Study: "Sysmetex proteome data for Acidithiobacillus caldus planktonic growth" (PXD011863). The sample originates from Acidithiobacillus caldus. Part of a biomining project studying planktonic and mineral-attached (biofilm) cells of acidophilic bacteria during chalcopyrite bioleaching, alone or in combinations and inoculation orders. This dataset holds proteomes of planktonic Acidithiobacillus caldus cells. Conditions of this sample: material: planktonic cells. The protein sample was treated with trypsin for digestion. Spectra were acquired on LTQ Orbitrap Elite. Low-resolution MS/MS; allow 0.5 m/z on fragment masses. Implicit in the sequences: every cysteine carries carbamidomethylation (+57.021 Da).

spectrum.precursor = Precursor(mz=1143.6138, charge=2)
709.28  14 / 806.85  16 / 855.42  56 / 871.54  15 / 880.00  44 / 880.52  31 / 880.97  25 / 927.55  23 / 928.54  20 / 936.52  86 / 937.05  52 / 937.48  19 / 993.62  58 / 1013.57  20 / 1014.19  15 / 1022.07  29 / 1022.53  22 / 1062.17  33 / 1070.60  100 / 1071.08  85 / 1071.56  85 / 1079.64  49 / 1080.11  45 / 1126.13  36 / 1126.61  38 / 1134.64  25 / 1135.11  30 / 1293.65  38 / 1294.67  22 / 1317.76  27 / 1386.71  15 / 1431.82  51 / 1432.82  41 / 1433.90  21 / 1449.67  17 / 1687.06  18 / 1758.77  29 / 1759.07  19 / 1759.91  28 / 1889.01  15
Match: ATLELPLVRPLNNPSANSHDK
Chance of being right: 90%
Molecular formula: C99H164N30O32; Calculated mass: 2285.2128 Da; Order taken from the database: A1-E4, P6-V8, P10-N12, P14-A16, N17-D20
Ion assignments:
855.42 → y8
1293.65 → y12
1449.67 → y13
1758.77 → y16
880.00 → y16 2+
936.52 → y17 2+
993.62 → b9
1317.76 → b12
1431.82 → b13
1687.06 → b16
1070.60 → b20 2+
927.55 → y17-H2O 2+
1134.64 → prec-H2O 2+
1294.67 → y12 iso1
1432.82 → b13 iso1